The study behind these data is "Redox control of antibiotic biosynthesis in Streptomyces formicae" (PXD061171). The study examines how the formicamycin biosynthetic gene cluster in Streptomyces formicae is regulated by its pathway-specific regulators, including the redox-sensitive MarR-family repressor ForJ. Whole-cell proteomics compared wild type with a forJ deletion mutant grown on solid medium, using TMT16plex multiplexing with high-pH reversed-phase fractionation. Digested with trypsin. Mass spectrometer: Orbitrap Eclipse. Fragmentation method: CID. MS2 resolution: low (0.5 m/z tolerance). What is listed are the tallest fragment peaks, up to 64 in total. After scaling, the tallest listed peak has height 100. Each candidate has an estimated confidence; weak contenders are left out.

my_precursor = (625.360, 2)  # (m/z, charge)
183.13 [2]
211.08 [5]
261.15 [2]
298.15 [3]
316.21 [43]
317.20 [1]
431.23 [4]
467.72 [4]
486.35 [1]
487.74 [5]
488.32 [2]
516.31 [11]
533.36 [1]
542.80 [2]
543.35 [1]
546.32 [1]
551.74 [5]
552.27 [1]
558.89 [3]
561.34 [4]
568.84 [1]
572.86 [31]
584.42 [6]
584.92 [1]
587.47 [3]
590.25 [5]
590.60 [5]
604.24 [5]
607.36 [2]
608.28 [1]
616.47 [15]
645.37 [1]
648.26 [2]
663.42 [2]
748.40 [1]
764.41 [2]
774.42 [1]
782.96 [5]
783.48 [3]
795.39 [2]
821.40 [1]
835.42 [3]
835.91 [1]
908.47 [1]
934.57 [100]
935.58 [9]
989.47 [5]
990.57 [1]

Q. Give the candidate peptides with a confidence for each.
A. [TMTpro]-WTATGLPLS
How sure: 99%
Other contenders: none

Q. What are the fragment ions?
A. 316.21 y3 | 587.47 y6 | 663.42 b3 | 764.41 b4 | 934.57 b6 | 298.15 y3-H2O | 616.47 precursor-H2O++ | 935.58 b6 iso1

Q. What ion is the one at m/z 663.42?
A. The peak at m/z 663.42 belongs to b3, i.e. the first 3 residues (WTA), charge 1+.

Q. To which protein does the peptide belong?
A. Putative CONSERVED ATP-BINDING PROTEIN ABC TRANSPORTER (KY5_1701c, A0A291Q4U2), residues 263 to 271.